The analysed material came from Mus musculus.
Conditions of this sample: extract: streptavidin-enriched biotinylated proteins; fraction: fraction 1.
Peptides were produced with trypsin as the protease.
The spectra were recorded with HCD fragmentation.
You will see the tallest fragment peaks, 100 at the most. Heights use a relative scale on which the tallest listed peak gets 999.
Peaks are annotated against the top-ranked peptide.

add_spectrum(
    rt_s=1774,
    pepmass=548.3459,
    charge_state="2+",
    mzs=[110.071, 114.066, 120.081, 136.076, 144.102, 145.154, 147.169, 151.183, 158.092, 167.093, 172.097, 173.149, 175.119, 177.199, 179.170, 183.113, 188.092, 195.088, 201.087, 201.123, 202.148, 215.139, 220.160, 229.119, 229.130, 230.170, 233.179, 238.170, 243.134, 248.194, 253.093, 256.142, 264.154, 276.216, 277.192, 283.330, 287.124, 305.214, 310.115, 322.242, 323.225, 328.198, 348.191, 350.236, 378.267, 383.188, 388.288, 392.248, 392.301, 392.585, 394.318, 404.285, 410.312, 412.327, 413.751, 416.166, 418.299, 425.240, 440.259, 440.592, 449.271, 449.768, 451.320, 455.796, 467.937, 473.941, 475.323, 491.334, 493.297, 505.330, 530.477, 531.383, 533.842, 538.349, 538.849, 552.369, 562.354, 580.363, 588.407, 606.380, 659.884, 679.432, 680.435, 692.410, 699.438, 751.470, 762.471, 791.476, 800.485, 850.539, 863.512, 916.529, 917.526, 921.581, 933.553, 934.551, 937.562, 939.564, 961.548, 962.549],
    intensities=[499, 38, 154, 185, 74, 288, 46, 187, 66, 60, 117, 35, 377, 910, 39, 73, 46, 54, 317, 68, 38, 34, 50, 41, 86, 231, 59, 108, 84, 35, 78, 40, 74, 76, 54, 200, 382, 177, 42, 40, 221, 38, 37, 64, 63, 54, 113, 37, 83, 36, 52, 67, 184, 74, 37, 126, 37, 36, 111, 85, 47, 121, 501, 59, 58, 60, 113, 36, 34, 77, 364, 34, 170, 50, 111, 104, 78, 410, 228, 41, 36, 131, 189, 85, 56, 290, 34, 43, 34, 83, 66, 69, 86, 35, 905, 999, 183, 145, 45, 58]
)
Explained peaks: y1 175.12, b4 751.47, b3 588.41, imm(Y) 136.08, cleaved tag 305.21, b2 475.32, y2-NH3 229.13, y6 692.41, b5 850.54, b1 404.29, y1-NH3 158.09, y3-NH3 328.20, b6 921.58
Sequences that fit: {"[+304.2071]-VALYVAR": "90%"}
Elemental formula: C45[13C]7H87N11[15N]2O12
Intensity explained: 14%
Bond coverage: 6 of 6
Organism: Mus musculus
Precursor neutral mass: 1094.677 Da
Order not shown by the fragments: none